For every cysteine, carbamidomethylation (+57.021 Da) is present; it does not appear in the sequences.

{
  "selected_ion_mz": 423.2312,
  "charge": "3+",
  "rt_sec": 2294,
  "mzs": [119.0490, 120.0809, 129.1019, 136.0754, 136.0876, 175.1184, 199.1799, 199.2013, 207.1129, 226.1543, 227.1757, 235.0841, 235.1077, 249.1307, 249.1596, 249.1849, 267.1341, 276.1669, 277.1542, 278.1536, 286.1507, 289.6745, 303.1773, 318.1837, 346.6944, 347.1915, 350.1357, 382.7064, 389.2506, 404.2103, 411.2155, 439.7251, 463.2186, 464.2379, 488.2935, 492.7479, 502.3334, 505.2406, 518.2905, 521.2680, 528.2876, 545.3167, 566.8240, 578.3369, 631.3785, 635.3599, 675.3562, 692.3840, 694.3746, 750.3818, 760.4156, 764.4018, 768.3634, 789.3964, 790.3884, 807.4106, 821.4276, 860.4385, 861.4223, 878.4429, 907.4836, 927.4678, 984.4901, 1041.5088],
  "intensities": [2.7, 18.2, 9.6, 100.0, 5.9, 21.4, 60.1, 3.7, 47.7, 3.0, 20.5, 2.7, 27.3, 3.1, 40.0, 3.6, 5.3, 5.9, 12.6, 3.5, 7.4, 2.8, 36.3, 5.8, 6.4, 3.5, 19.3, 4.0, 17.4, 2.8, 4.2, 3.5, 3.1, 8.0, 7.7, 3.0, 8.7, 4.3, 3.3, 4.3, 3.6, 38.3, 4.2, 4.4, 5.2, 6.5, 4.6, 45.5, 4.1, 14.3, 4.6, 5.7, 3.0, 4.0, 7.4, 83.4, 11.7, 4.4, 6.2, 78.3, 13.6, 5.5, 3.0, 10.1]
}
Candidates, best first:
  ILYADFK[GG]QR (prob. 99%)
PTMs: a diglycine remnant of ubiquitin on K7; Theoretical neutral mass: 1266.6721 Da; Precursor mass error: -0.2 ppm; Intensity explained: 78%
What each peak is:
| m/z | ion |
|---|---|
| 120.0809 | immonium F |
| 136.0754 | immonium Y |
| 175.1184 | y1 |
| 199.1799 | a2 |
| 207.1129 | internal YA-CO |
| 227.1757 | b2 |
| 235.1077 | internal YA |
| 249.1596 | internal LY-CO |
| 277.1542 | internal LY |
| 286.1507 | y2-NH3 |
| 303.1773 | y2 |
| 346.6944 | y4^2 |
| 350.1357 | internal YAD |
| 404.2103 | y5^2 |
| 439.7251 | y6^2 |
| 463.2186 | internal LYAD |
| 505.2406 | internal DFK[GG] |
| 521.2680 | y7^2 |
| 528.2876 | y3-NH3 |
| 545.3167 | y3 |
| 675.3562 | y4-NH3 |
| 692.3840 | y4 |
| 789.3964 | y5-H2O |
| 790.3884 | y5-NH3 |
| 807.4106 | y5 |
| 860.4385 | y6-H2O |
| 861.4223 | y6-NH3 |
| 878.4429 | y6 |
| 1041.5088 | y7 |
Likely interfering peptide: HPKFEEILTR, charge 3, m/z 423.90; its peaks: y2 276.1669, y3 389.2506, y4 502.3334, y5 631.3785, y6 760.4156, b6 768.3634, y7 907.4836

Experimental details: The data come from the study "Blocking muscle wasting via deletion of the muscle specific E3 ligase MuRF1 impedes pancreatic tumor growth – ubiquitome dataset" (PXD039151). Sample species: Mus musculus. Digestion of the proteins employed trypsin. Mass spectrometer Orbitrap Fusion Lumos, fragmentation HCD.